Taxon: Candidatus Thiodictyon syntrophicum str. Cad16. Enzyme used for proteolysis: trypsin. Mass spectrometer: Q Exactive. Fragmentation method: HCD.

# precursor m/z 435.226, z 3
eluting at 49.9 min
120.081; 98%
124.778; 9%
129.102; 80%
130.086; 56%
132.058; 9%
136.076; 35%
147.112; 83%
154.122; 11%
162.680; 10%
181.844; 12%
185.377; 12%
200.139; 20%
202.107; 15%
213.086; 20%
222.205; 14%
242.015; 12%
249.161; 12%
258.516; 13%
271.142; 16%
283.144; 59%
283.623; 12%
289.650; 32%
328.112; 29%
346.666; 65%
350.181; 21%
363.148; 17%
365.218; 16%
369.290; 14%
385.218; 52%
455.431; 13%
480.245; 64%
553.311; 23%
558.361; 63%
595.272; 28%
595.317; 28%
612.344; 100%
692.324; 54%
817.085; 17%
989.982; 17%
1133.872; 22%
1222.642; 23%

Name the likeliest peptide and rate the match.
NLRLDPDDFAK
Match confidence: confident, 99%

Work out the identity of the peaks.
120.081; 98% [Imm-F]
124.778; 9% [n/a]
129.102; 80% [y1-H2O]
130.086; 56% [y1-NH3]
132.058; 9% [n/a]
136.076; 35% [n/a]
147.112; 83% [y1]
154.122; 11% [n/a]
162.680; 10% [n/a]
181.844; 12% [n/a]
185.377; 12% [n/a]
200.139; 20% [a2]
202.107; 15% [n/a]
213.086; 20% [int DP]
222.205; 14% [n/a]
242.015; 12% [n/a]
249.161; 12% [b4++]
258.516; 13% [n/a]
271.142; 16% [n/a]
283.144; 59% [n/a]
283.623; 12% [n/a]
289.650; 32% [n/a]
328.112; 29% [int DPD]
346.666; 65% [y6++]
350.181; 21% [n/a]
363.148; 17% [n/a]
365.218; 16% [y3]
369.290; 14% [n/a]
385.218; 52% [int RLD]
455.431; 13% [n/a]
480.245; 64% [y4]
553.311; 23% [n/a]
558.361; 63% [n/a]
595.272; 28% [y5]
595.317; 28% [y10++]
612.344; 100% [b5]
692.324; 54% [y6]
817.085; 17% [n/a]
989.982; 17% [n/a]
1133.872; 22% [n/a]
1222.642; 23% [n/a]

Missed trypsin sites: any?
1 skipped, after R3.

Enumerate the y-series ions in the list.
y1, y3, y4, y5, y6 and y10.